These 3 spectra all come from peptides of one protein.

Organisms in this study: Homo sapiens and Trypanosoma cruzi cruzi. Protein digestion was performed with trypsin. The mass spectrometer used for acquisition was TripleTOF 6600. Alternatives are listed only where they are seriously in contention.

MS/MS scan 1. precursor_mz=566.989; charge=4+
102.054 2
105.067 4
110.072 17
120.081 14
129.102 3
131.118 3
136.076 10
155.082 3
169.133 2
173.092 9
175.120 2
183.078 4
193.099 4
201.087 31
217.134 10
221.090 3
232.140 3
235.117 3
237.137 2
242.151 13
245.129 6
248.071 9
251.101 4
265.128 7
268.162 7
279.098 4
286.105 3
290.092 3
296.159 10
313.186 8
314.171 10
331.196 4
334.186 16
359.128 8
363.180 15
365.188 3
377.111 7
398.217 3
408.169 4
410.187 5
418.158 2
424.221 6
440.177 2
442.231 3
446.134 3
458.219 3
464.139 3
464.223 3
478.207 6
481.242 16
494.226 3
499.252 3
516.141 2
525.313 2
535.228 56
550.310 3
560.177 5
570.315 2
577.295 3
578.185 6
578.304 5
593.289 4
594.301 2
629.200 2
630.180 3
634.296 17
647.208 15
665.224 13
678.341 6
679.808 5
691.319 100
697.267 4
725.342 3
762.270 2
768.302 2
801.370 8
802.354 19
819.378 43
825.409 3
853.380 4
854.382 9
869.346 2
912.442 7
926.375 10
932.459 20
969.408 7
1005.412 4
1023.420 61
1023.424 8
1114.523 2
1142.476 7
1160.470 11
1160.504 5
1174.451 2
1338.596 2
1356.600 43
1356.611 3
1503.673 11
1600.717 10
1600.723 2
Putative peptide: SC(+57.02)ESNSPFPVHPGTAEC(+57.02)C(+57.02)TK (99%)
Marked peaks: {"y5": 697.27, "y6": 768.30, "y7": 869.35, "y8": 926.38, "y9": 1023.42, "y10": 1160.47, "y12": 1356.60, "y13": 1503.67, "y14": 1600.72, "b2": 248.07, "b3": 377.11, "b4": 464.14, "b5": 578.19, "b6": 665.22, "b7": 762.27, "y1-H2O": 129.10, "y9-H2O": 1005.41, "y10-H2O": 1142.48, "y12-H2O": 1338.60, "b4-H2O": 446.13, "b5-H2O": 560.18, "b6-H2O": 647.21, "int(PVH)": 334.19, "int(ESNS)": 418.16, "int(PFPVH)": 578.30, "imm. E": 102.05, "imm. H": 110.07, "imm. F": 120.08}

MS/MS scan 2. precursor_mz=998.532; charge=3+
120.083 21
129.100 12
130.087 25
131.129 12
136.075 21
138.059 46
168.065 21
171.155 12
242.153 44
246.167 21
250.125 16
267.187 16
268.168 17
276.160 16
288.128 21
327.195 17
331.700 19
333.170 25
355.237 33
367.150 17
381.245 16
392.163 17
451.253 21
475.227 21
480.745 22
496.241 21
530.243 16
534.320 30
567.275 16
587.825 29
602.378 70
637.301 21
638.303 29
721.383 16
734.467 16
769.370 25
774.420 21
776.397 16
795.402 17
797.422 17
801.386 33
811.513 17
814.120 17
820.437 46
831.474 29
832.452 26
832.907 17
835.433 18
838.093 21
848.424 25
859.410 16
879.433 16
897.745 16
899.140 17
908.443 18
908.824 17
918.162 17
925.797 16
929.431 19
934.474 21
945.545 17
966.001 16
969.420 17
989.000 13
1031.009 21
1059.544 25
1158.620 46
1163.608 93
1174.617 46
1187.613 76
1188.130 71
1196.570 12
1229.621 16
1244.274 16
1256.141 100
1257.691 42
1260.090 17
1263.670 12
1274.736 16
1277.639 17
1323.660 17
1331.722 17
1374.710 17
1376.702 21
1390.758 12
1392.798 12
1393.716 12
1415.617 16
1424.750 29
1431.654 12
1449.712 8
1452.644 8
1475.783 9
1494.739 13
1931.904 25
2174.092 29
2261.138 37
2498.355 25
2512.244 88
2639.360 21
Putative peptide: LQLKHLSLLTTLSNRVC(+57.02)SQYAAYGEK (99%)
Marked peaks: {"y2": 276.16, "y4": 496.24, "y5": 567.28, "y6": 638.30, "y7": 801.39, "y8": 929.43, "y12": 1431.65, "y18^2+": 1031.01, "y19": 2174.09, "y20": 2261.14, "y21^2+": 1187.61, "y22^2+": 1256.14, "y23": 2639.36, "y24^2+": 1376.70, "b2": 242.15, "b3": 355.24, "b22": 2498.36, "y1-NH3": 130.09, "b5-H2O": 602.38, "imm. Y": 136.08}

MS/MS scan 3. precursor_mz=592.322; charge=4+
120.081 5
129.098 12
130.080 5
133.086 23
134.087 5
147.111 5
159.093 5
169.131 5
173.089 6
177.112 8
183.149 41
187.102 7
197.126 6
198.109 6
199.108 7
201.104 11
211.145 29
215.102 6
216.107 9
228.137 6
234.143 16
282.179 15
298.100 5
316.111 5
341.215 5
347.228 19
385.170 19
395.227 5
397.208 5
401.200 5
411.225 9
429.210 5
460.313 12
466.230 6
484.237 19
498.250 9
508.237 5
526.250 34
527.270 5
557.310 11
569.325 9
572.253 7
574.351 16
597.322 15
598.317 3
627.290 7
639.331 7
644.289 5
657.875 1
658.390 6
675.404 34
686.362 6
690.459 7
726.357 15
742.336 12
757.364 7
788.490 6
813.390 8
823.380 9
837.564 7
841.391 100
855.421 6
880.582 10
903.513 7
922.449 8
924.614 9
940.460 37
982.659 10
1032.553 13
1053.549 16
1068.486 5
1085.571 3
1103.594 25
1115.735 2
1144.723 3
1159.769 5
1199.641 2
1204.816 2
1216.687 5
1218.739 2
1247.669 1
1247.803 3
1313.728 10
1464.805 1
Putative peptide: VPTADLEDVLPLAEDITNILSK (98%)
Marked peaks: {"y1": 147.11, "y2": 234.14, "y3": 347.23, "y4": 460.31, "y5": 574.35, "y6": 675.40, "y7": 788.49, "y8": 903.51, "y9": 1032.55, "y10": 1103.59, "y11": 1216.69, "y12": 1313.73, "y20^2+": 1085.57, "b2": 197.13, "b5": 484.24, "b6": 597.32, "b7": 726.36, "b8": 841.39, "b9": 940.46, "b10": 1053.55, "y11-NH3": 1199.64, "b5-H2O": 466.23, "b8-H2O": 823.38, "b9-H2O": 922.45, "a2": 169.13, "a6": 569.33, "int(LP-CO)": 183.15, "int(PT)": 199.11, "int(LP)": 211.15, "int(DV)": 215.10, "int(PLA)": 282.18, "int(AED)": 316.11, "int(NIL)": 341.22, "int(PTAD)": 385.17, "int(TADL)": 401.20, "int(PLAE)": 411.23, "int(PLAED)": 526.25, "int(PLAEDI)": 639.33}

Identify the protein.
Vitamin D-binding protein (GC, P02774, Homo sapiens).

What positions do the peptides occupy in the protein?
SCESNSPFPVHPGTAECCTK (95-114), LQLKHLSLLTTLSNRVCSQYAAYGEK (204-229), VPTADLEDVLPLAEDITNILSK (243-264).

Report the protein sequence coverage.
covered=68; length=474 residues; coverage=14%